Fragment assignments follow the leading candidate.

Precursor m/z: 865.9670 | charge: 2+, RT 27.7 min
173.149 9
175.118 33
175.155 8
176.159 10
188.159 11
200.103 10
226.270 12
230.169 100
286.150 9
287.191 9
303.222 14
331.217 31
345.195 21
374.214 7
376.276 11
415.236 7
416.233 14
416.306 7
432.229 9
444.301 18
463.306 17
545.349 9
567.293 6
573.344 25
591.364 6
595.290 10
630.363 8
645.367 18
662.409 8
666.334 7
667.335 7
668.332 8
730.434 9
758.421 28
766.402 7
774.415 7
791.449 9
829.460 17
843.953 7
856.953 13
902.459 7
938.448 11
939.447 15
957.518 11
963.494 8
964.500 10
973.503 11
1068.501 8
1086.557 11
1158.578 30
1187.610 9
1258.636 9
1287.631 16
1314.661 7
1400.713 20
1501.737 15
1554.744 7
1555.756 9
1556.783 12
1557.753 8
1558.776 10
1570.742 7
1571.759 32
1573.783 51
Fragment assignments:
* 175.118 = y1
* 200.103 = QA internal
* 230.169 = intact tag
* 286.150 = y2-NH3
* 303.222 = a1
* 331.217 = b1
* 374.214 = y3
* 416.306 = a2
* 444.301 = b2
* 545.349 = a3
* 573.344 = b3
* 630.363 = b4
* 645.367 = y6
* 758.421 = b5
* 774.415 = y7
* 829.460 = b6
* 856.953 = p-H2O²⁺
* 902.459 = y8
* 957.518 = b7
* 973.503 = y9
* 1086.557 = b8
* 1158.578 = y11
* 1187.610 = b9
* 1258.636 = b10
* 1287.631 = y12
* 1400.713 = y13
Likeliest peptide: (tmt)-TLEGQAQETAVAQR 99%
Species: Homo sapiens | Measured neutral mass: 1729.919 Da

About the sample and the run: Organism: Homo sapiens. Experimental condition: strain: SaOS-2; material: osteosarcoma cells; tmt mix: MST4 overexpression and empty vector control, three replicates each. Digestion of the proteins employed trypsin. Instrument: Orbitrap Fusion; fragmentation: HCD.